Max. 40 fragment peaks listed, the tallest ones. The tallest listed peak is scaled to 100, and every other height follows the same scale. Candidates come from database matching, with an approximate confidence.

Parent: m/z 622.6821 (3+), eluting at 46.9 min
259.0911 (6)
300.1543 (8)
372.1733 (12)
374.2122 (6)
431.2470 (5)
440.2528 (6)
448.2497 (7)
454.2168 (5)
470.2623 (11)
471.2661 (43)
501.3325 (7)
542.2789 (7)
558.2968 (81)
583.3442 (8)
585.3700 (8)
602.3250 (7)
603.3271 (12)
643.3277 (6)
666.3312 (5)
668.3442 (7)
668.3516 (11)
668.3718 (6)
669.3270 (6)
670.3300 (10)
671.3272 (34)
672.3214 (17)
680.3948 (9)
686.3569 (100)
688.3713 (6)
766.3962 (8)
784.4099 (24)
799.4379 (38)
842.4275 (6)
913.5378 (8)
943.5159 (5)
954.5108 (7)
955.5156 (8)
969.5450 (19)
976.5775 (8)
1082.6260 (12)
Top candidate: EELIGEIIGLLQSPAQR
Probability correct: 0.99
Modifications: none; Precursor error: -0.7 ppm; Intensity explained: 72%; Bonds covered: 12 of 16; Observed mass: 1865.024 Da; Residues whose order the peaks leave open: I4-G5, A15-R17
Assignments: 686.3569 (y6), 558.2968 (y5), 471.2661 (y4), 799.4379 (y7), 671.3272 (b6), 784.4099 (b7), 969.5450 (y9), 372.1733 (b3), 1082.6260 (y10), 300.1543 (int. IGE), 766.3962 (b7-H2O), 542.2789 (b5), 668.3442 (y6-H2O), 448.2497 (y8-NH3^2+), 954.5108 (b9), 374.2122 (y3), 643.3277 (a6), 669.3270 (y6-NH3), 259.0911 (b2)

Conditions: The analysed material came from Flavobacterium sp. F52. Experimental condition: strain: DSM2064 (UW101); material: whole cells; medium: minimal A medium with glucose. Peptides were generated by digestion with trypsin. Data acquired on Orbitrap Fusion.